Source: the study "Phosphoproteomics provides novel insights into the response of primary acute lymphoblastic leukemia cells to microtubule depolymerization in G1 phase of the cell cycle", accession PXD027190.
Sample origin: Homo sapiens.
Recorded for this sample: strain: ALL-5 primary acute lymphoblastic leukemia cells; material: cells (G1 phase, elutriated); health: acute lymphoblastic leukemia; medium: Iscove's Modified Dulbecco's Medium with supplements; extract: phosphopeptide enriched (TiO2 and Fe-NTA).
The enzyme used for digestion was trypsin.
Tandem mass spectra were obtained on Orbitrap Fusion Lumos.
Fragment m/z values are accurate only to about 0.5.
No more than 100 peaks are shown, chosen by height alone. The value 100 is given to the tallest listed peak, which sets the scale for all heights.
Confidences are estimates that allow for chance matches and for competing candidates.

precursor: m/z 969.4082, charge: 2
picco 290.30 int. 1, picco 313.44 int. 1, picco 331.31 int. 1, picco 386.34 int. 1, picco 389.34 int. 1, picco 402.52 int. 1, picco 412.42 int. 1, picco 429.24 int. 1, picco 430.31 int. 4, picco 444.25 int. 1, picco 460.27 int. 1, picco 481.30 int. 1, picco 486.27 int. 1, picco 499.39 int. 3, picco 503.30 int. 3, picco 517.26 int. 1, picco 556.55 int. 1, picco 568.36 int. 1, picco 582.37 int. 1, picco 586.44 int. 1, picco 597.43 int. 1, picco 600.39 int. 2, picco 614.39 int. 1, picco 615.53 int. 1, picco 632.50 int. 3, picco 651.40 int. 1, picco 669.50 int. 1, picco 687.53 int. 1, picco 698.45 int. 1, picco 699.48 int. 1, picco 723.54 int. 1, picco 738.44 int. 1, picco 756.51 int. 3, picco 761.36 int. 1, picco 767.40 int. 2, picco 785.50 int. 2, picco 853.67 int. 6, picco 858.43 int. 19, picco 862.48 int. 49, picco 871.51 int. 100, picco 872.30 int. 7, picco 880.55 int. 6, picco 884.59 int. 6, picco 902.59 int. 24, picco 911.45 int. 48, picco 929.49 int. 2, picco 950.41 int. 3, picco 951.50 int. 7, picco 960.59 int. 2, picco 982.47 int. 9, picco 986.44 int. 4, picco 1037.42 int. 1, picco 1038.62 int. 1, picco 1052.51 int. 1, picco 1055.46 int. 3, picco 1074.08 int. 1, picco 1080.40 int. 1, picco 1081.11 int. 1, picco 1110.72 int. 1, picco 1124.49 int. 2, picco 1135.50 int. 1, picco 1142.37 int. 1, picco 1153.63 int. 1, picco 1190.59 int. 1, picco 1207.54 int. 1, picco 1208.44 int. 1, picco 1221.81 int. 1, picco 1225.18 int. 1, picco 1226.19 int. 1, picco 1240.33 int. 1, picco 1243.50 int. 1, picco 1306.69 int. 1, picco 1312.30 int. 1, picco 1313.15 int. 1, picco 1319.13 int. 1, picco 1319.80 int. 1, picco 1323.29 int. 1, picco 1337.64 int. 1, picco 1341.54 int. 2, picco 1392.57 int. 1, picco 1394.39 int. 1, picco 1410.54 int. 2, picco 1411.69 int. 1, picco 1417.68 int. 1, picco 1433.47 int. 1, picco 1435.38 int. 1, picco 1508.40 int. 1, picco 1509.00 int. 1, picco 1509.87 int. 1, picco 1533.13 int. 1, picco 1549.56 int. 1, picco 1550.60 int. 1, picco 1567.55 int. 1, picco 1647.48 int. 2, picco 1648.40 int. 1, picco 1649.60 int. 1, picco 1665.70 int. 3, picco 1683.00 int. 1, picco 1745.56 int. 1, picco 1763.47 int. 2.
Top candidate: [TMT6plex]-TVS[Phospho]TSS[Phospho]QPEENVDR - 90%; [TMT6plex]-TVS[Phospho]TS[Phospho]SQPEENVDR - 5%
The doubt is over which residue is modified.
Chemical formula: C69[13C]4H123N20[15N]O36P2; Calculated mass: 1936.8019 Da; Precursor mass error: -0.0 ppm; Share of listed intensity explained: 16%; Cleavages seen: 5 of 13; Measured neutral mass: 1936.802 Da
Annotation for the first candidate:
y4	503.30
y5	632.50
y7	858.43
y8	986.44
b2	430.31
y9-H3PO4	1055.46
y12-H3PO4	1410.54
b3-H3PO4	499.39
b4-H3PO4	600.39
b7-H3PO4	982.47
b10-H3PO4	1337.64
b13-H3PO4	1665.70
y12-H3PO4 isotope	1411.69